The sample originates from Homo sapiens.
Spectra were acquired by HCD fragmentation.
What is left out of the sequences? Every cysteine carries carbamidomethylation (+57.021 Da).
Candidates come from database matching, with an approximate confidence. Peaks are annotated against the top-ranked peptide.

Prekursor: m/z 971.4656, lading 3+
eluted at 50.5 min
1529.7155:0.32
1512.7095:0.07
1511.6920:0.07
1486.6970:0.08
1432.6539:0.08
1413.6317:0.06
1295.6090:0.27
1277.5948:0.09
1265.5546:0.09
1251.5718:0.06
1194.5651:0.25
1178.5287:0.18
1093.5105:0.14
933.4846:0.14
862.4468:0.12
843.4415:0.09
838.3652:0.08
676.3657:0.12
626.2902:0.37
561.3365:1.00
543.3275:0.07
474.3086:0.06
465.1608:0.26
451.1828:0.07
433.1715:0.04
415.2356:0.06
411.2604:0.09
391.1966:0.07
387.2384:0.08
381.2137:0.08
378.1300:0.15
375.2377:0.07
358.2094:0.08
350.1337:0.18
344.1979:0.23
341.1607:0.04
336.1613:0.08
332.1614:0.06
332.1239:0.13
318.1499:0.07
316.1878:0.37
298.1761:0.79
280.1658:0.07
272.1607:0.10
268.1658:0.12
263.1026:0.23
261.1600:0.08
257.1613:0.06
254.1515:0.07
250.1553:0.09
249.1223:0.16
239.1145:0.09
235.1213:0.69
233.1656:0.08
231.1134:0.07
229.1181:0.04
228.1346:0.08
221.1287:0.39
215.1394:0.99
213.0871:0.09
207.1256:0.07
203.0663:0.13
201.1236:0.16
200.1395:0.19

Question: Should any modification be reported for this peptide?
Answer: None to report.

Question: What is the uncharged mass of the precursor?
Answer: Using (m/z − 1.00728) × 3, the mass is 2911.375 Da.

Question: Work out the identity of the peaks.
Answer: y3 +TVR (375.2377); y4 +V (474.3086); y5 +S (561.3365); y6 +D (676.3657); y7 +W (862.4468); y8 +A (933.4846); y9 +C (1093.5105); y10 +T (1194.5651); y11 +T (1295.6090); y12 +H (1432.6539); y13 +P (1529.7155); b2 +TI (215.1394); b3 +T (316.1878); y2-NH3 (257.1613); y3-NH3 (358.2094); y5-H2O (543.3275); y11-H2O (1277.5948); y13-H2O (1511.6920); y13-NH3 (1512.7095); b3-H2O (298.1761); b4-H2O (411.2604); VT internal (201.1236); SD internal (203.0663); PH-CO internal (207.1256); TF-CO internal (221.1287); DI internal (229.1181); TF-H2O internal (231.1134); PH internal (235.1213); HT internal (239.1145); TF internal (249.1223); DF internal (263.1026); FSD-H2O internal (332.1239); FSD internal (350.1337); DFD internal (378.1300); TFSD internal (451.1828); SDFD internal (465.1608)

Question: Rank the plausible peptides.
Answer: TITLTFSDFDIEPHTTCAWDSVTVR [secure, 99%]
Likely also present: APVFLFSPGWPDSYSNR, charge 2, m/z 970.47; its peaks: b3 (268.1658); b4 (415.2356); y5 (626.2902); y10 (1178.5287); y11 (1265.5546)